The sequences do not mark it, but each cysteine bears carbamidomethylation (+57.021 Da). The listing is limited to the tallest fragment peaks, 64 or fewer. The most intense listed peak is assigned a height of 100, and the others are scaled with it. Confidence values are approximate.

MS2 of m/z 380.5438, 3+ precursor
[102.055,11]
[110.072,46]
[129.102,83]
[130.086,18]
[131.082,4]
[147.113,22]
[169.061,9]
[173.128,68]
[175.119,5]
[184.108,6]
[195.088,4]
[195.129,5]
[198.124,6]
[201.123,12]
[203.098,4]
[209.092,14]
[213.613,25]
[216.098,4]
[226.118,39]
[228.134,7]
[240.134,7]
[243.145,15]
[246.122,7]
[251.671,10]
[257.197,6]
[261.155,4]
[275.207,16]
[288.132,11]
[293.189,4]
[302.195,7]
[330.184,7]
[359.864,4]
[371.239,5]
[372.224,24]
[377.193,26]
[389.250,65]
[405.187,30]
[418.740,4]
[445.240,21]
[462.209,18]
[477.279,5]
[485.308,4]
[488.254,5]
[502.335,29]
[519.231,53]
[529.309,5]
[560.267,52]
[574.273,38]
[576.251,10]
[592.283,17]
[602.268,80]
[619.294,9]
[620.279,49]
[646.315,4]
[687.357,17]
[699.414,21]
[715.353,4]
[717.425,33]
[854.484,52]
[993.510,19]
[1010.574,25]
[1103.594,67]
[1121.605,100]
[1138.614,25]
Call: EGVHGGTLNKK
Posterior probability: 0.99
Elemental formula: C48H82N16O16
Precursor error: +0.1 ppm
Explained intensity: 51%
Bonds covered: 9 of 10
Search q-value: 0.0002
Source protein: Isoform IIb of Profilin-2 (PFN2, P35080-2)
Precursor neutral mass: 1138.610 Da
Order not fixed by the main ion series: none
Fragment matches: 147.113 = y1 +K | 275.207 = y2 +K | 389.250 = y3 +N | 195.129 = y3(2+) | 502.335 = y4 +L | 251.671 = y4(2+) | 302.195 = y5(2+) +T | 717.425 = y7 +GG | 854.484 = y8 +H | 477.279 = y9(2+) +V | 1010.574 = y10 +G | 993.510 = b10 | 129.102 = y1-18 | 130.086 = y1-17 | 257.197 = y2-18 | 371.239 = y3-18 | 372.224 = y3-17 | 485.308 = y4-17 | 293.189 = y5-18(2+) | 699.414 = y7-18 | 418.740 = y8-18(2+) | 169.061 = b2-18 | 405.187 = b4-18 | 203.098 = b4-18(2+) | 462.209 = b5-18 | 519.231 = b6-18 | 620.279 = b7-18 | 488.254 = b10-18(2+) | 102.055 = a1 | 195.088 = int(HG) | 216.098 = int(GGT) | 228.134 = int(LN) | 243.145 = int(NK) | 110.072 = Imm-H

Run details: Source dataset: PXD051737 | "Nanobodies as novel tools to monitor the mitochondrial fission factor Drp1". Taxon: Homo sapiens. Conditions of this sample: strain: U2OS; material: cell lysate pull-down (bound fraction); extract: nanotrap immunoprecipitation. Digestion: trypsin. Instrument of acquisition: Q Exactive HF. Processing: isotope clusters collapsed and converted to charge 1; other peaks left as measured.